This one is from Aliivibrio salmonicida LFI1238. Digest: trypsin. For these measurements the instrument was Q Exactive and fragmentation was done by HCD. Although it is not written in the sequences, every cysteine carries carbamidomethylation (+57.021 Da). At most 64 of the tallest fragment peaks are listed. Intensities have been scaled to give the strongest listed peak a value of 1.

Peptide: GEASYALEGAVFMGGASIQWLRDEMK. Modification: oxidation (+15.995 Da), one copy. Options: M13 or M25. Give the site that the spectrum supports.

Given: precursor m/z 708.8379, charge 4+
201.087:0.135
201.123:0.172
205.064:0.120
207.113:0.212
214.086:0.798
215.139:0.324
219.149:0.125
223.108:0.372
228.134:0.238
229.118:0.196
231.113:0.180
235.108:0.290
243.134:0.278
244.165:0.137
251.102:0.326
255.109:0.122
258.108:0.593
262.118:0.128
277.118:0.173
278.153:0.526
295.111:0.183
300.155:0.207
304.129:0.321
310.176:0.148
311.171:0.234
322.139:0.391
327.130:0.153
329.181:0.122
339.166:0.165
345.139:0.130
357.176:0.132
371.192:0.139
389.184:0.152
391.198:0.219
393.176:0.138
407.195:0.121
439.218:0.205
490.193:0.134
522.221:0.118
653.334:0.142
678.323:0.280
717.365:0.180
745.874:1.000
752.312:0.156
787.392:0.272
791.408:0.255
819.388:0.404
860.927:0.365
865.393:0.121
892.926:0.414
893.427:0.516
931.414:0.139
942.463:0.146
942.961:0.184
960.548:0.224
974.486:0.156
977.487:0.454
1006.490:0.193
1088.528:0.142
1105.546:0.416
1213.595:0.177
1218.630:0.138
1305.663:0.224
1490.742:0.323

The modification is located at M13, i.e. GEASYALEGAVFM[Oxidation]GGASIQWLRDEMK. y2 at 278.153, y13^2+ at 745.874 and y7 at 977.487 will fit M13 but will not fit M25.

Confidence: very high
Fragment matches: 745.874 y13^2+, 258.108 b3, 278.153 y2, 893.427 y15^2+ iso1, 977.487 y7, 1105.546 y8, 892.926 y15^2+, 819.388 y14^2+, 322.139 int. ASY, 223.108 int. SY-CO, 860.927 y15-CH4SO^2+, 251.102 int. SY, 215.139 int. LE-CO, 1490.742 y13, 304.129 int. ASY-H2O, 235.108 int. YA, 678.323 y5, 243.134 int. LE, 787.392 y14-CH4SO^2+, 791.408 y6, 228.134 int. GAV, 311.171 int. SIQ-H2O, 1305.663 y10, 207.113 int. YA-CO, 300.155 int. LEG, 1006.490 y18^2+, 942.961 y16^2+ iso1, 295.111 int. FM[Oxidation], 717.365 y12^2+, 201.123 int. SI, 974.486 y18-CH4SO^2+, 327.130 b4-H2O, 389.184 y3-H2O, 942.463 y16^2+, 1088.528 y8-NH3, 653.334 y10^2+, 371.192 int. ALEG, 931.414 b10-H2O, 393.176 int. ASYA, 1218.630 y9, 201.087 int. EA, 490.193 b5-H2O, 357.176 int. EGAV, 345.139 b4, 329.181 int. SIQ, 407.195 y3, 205.064 int. M[Oxidation]G, 522.221 y4